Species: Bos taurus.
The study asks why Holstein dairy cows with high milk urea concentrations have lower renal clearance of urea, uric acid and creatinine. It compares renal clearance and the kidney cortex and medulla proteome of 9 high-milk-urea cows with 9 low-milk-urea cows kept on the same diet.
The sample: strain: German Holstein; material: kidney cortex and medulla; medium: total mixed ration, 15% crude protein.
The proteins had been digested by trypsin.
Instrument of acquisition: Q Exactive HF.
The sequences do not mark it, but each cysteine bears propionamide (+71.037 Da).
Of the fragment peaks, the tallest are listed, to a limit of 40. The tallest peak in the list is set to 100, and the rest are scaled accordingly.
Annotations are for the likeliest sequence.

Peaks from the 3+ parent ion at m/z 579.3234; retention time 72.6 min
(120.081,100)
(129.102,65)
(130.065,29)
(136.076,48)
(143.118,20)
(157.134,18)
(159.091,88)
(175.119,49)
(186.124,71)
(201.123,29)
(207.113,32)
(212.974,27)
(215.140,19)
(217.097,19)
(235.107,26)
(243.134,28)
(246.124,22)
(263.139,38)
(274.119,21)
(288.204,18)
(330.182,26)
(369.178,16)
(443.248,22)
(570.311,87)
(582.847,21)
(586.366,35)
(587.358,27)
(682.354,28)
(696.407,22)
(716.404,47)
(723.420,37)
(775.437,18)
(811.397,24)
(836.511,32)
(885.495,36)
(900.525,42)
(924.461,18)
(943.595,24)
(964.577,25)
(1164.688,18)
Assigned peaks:
| m/z | ion |
|---|---|
| 159.091 | W immonium |
| 175.119 | y1+ |
| 246.124 | a2+ |
| 274.119 | b2+ |
| 288.204 | y2+ |
| 582.847 | y10++ |
| 586.366 | y5+ |
| 696.407 | y12++ |
| 723.420 | y6+ |
| 775.437 | y14++ |
| 836.511 | y7+ |
| 964.577 | y8+ |
| 1164.688 | y10+ |
What it could be:
  WSALNSLQLHGLQLR (prob. 99%)
Calculated mass: 1734.9529 Da | Explained intensity: 30% | Backbone bonds with an ion: 10 of 14 | Order taken from the database: L4-N5, S6-L7, G11-Q13